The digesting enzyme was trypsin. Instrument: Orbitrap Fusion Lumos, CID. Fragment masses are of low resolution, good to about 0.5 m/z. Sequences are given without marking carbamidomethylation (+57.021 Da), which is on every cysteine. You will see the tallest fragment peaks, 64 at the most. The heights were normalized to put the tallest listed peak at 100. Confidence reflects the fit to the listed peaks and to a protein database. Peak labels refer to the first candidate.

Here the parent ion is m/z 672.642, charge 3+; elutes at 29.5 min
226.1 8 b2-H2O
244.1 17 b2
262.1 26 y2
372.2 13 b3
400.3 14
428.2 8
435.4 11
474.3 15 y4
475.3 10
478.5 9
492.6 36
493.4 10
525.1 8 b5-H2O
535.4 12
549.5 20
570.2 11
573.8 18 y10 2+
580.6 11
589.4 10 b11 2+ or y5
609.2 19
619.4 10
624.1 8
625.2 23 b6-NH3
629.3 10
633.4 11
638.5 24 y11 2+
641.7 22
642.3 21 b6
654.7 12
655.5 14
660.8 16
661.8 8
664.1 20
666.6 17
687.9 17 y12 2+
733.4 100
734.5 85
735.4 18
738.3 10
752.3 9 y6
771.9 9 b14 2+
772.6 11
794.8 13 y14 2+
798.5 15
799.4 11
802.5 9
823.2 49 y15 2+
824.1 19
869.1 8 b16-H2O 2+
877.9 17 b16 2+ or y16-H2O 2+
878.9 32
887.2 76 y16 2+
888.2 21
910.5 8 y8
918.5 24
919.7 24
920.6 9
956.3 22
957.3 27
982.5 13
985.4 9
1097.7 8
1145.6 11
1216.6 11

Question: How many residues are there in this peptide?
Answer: It contains 18 residues.

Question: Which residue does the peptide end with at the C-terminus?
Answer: That is arginine (R).

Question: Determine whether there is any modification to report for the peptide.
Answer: No, none to report.

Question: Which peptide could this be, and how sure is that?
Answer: NEQGNVVEVHASYDPDSR
Posterior probability: 99%